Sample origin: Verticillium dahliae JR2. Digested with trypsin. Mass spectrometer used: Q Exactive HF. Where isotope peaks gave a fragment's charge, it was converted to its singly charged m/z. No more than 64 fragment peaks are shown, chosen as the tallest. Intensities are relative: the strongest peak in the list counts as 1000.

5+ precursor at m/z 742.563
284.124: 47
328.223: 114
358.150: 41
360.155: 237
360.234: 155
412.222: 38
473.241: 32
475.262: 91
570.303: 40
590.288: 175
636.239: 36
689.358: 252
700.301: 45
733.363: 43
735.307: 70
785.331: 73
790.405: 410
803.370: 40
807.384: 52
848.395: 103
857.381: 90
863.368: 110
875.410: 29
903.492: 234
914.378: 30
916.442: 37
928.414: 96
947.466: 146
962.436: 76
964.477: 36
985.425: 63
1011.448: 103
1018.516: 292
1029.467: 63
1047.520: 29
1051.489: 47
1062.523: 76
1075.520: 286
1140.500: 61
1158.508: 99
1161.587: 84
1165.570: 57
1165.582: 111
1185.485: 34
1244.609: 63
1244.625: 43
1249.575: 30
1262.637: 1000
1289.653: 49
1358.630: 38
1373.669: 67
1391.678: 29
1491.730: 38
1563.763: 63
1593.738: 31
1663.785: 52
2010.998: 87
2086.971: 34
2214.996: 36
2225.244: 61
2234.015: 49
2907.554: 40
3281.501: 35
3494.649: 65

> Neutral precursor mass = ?
First m/z − 1.00728, then × 5: 3707.779 Da.

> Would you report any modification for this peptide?
No modifications to list.

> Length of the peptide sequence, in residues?
The peptide has 33 residues.

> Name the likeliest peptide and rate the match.
TILVYGHYDVQPADKSDGWATEPFDLTVDDKGR (prob. 0.99)

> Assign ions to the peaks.
1262.64 = y11, 790.41 = y7, 1018.52 = y9, 689.36 = y6, 360.16 = int(PFD), 903.49 = y8, 590.29 = y5, 360.23 = y3, 328.22 = b3, 1165.58 = y10, 475.26 = y4, 1161.59 = b10, 1062.52 = b9, 1373.67 = y12-18, 3494.65 = y31, 1563.76 = y14, 807.38 = y22^3, 1289.65 = b11, 284.12 = int(PAD), 1244.63 = y11-18, 358.15 = int(YGH), 412.22 = int(PADK), 473.24 = int(PFDL), 1391.68 = y12

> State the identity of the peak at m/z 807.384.
That peak, m/z 807.384, is y22^3: the last 22 residues (PADKSDGWATEPFDLTVDDKGR), charge 3+.

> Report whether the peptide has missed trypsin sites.
2 left uncut: after K15 and K31.

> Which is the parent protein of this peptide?
Peptidase M20 dimerisation domain-containing protein (BJF96_g7025, A0A2J8DQE1), residues 92 to 124.

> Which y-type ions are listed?
y3, y4, y5, y6, y7, y8, y9, y10, y11, y12, y14, y22 and y31.